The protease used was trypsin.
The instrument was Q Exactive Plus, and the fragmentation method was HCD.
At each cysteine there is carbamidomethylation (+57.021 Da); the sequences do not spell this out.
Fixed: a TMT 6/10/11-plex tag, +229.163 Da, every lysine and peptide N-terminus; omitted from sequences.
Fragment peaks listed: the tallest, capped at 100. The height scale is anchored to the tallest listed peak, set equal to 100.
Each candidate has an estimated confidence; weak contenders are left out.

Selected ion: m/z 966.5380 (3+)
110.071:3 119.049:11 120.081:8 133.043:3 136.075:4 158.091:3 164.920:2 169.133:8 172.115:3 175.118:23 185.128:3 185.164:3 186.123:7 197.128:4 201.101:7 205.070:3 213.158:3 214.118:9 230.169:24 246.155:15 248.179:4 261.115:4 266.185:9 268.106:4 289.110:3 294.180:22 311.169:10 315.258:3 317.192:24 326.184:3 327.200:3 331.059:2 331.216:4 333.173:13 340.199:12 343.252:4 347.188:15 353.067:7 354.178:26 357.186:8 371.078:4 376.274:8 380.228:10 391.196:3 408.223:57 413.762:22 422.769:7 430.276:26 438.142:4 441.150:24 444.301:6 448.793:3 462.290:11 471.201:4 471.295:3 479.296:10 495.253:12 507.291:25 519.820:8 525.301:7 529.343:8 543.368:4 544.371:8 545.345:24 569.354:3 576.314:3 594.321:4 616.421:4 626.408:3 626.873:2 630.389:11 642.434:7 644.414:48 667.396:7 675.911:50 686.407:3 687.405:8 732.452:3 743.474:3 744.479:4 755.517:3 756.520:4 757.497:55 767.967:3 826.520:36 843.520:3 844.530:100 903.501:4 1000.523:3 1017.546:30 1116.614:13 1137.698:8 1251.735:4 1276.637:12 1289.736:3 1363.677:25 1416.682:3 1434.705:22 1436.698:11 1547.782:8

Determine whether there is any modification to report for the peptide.
None to report.

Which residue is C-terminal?
R, arginine.

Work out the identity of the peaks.
133.043: imm(C(cam)) | 158.091: y1-NH3 | 169.133: PV-CO internal | 175.118: y1 | 185.128: IA internal | 185.164: VI-CO internal | 186.123: VN-CO internal | 197.128: PV internal | 213.158: VI internal | 214.118: VN internal | 230.169: cleaved tag | 246.155: y2 | 294.180: PPV internal | 311.169: PVN internal | 315.258: a1 | 317.192: y3 | 327.200: NVI internal | 343.252: b1 | 408.223: PPVN internal | 430.276: y4 | 444.301: b2 | 507.291: PPVNV internal | 529.343: y5 | 545.345: b3 | 616.421: a4 | 626.408: b4-H2O | 630.389: y6 | 644.414: b4 | 743.474: y7 | 757.497: b5 | 826.520: b6-H2O | 844.530: b6 | 903.501: y8 | 1000.523: y9-NH3 | 1017.546: y9 | 1116.614: y10 | 1137.698: b9 | 1251.735: b10 | 1276.637: y11 | 1363.677: y12 | 1434.705: y13 | 1547.782: y14

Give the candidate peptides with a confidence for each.
LTTVISPPVNVIASCVNCLTVLAAR
Match confidence: 0.99
Alternatives: none found

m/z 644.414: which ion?
The ion b4 gives the peak at m/z 644.414; it corresponds to the first 4 residues (LTTV), charge 1+.

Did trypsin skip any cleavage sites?
None were missed.

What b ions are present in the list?
b1, b2, b3, b4, b5, b6, b9 and b10.

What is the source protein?
Nucleoporin NUP188 (Nup188, Q6ZQH8), residues 600 to 624.